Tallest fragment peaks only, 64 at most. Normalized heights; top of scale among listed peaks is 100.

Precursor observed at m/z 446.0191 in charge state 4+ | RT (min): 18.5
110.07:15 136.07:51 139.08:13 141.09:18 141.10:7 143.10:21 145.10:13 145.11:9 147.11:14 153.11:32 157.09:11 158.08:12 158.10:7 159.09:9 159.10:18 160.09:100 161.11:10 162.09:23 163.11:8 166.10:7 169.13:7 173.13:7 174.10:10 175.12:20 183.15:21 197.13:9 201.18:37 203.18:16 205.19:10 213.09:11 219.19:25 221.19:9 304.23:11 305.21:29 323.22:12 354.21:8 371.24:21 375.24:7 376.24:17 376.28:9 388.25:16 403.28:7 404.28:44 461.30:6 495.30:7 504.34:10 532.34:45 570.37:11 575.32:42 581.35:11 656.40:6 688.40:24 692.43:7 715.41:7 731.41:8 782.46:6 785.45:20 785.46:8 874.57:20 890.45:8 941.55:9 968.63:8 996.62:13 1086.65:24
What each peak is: Y immonium 136.07 | y1 175.12 | whole tag 305.21 | y3-NH3 354.21 | y3 371.24 | b1 404.28 | y6++ 495.30 | a2 504.34 | b2 532.34 | y5 874.57 | b5-NH3 890.45 | y7 1086.65
Possible sequences: {"[+304.2054]-VQYPDAK[+304.2054]PVR": "99%"}
Elemental formula: C67[13C]14H133N21[15N]2O21
Matched intensity: 27%
Protein: E3 ubiquitin-protein ligase ARIH1 (Arih1, Q9Z1K5)
Location: 285-294
Taxon: Mus musculus
Observed mass: 1780.047 Da
Order not fixed by the main ion series: A6-K7, P8-V9
Further peaks fit a co-eluting peptide: [+304.2054]-TTGK[+304.2054]PIEASIR [z=4] - y5 575.32 | y6 688.40 | y7 785.45 | b4 996.62

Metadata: Taxonomy: Mus musculus. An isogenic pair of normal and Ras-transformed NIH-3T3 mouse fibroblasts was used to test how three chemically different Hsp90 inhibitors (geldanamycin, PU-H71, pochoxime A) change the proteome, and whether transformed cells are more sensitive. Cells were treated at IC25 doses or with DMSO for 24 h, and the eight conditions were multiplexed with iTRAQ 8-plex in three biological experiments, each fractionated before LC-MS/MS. Sample conditions: material: cultured fibroblast cells; time: 24 h treatment; medium: DMEM with 10% fetal bovine serum; mixed in run: normal NIH-3T3 and Ras-transformed NIH-3T3 cells treated with vehicle (DMSO), geldanamycin, PU-H71 or pochoxime A. enzyme=trypsin. The data come from TripleTOF 5600.